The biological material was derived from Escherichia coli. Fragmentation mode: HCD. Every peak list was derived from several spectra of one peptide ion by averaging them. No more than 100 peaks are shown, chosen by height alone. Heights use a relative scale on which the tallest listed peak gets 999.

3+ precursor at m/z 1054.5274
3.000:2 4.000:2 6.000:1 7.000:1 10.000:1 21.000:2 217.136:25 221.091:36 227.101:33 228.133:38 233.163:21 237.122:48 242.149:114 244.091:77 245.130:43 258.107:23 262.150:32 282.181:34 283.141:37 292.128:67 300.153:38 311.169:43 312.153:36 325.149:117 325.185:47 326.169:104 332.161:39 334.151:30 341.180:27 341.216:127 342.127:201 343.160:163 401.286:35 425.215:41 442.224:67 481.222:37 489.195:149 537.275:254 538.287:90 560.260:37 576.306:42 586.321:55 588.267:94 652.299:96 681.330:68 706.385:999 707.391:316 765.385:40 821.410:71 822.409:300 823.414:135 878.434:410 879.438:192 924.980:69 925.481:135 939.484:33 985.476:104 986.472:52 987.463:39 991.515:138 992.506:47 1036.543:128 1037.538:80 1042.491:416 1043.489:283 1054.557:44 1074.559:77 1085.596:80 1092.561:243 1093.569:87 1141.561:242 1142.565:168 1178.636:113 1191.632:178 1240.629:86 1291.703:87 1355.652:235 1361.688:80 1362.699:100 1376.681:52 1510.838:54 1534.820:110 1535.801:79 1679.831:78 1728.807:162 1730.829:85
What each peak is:
262.15 → y2
425.22 → y3
706.39 → y6
821.41 → y7
878.43 → y8
991.52 → y9
1092.56 → y10
1191.63 → y11
242.15 → b2
341.22 → b3
1074.56 → y10-H2O
282.18 → int. PAL
292.13 → int. GYA
300.15 → int. EGL
707.39 → y6 isotope
879.44 → y8 isotope
992.51 → y9 isotope
1093.57 → y10 isotope
Top candidate: QLVYEGLDSLN[+0.9840]EFGYAAVVTLGDPALYSR
Assignment confidence: probable
PTMs: deamidation on N11
Theoretical neutral mass: 3160.5605 Da
Bond coverage: 10 of 28
Species: Escherichia coli
Residues whose order the peaks leave open: Q1-L2, Y4-V18, P24-L26, S28-R29